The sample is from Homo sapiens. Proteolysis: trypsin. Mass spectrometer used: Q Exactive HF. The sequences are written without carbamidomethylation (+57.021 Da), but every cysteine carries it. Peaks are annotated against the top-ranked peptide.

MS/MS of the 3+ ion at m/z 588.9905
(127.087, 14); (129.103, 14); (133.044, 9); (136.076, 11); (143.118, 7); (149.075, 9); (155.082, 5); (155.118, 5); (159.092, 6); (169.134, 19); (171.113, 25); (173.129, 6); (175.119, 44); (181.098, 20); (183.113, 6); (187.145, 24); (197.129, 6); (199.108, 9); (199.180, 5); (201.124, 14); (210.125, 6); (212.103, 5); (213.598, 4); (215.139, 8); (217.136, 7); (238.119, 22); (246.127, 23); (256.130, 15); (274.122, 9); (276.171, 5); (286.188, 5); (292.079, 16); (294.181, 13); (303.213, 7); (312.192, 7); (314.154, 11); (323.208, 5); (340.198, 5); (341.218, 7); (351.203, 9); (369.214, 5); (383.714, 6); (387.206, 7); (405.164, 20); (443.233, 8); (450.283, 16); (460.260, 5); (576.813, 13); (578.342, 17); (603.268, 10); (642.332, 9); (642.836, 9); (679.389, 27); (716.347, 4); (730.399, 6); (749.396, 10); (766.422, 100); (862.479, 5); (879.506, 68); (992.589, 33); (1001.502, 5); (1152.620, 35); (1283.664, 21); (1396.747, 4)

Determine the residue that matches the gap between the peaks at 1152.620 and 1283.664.
The peaks are 131.044 apart, matching methionine (M) with residue mass 131.040.

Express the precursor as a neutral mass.
1763.950 Da. Working: subtract the proton mass 1.00728 from the m/z, then multiply by 3.

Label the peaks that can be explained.
GP-CO internal 127.09, C(cam) immonium 133.04, a2 143.12, GP internal 155.08, b2 171.11, LS-CO internal 173.13, y1 175.12, PT-H2O internal 181.10, LS-H2O internal 183.11, TL-CO internal 187.15, TL-H2O internal 197.13, PT internal 199.11, LS internal 201.12, TL internal 215.14, GPT-H2O internal 238.12, CL-CO internal 246.13, GPT internal 256.13, CL internal 274.12, FK internal 276.17, y2-NH3 286.19, MC internal 292.08, PTL-H2O internal 294.18, y2 303.21, PTL internal 312.19, y5 2+ 340.20, a4 341.22, b4-H2O 351.20, b4 369.21, y6 2+ 383.71, CLL internal 387.21, LMC internal 405.16, PTLM internal 443.23, y3 450.28, y9 2+ 576.81, y4 578.34, PTLMC internal 603.27, y10 2+ 642.33, y10 2+ iso1 642.84, y5 679.39, PTLMCL internal 716.35, y12 2+ 749.40, y6 766.42, y7-NH3 862.48, y7 879.51, y8 992.59, y9 1152.62, y10 1283.66, y11 1396.75

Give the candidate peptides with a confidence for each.
- LGPTLMCLLSTQFKR (confidence 0.99)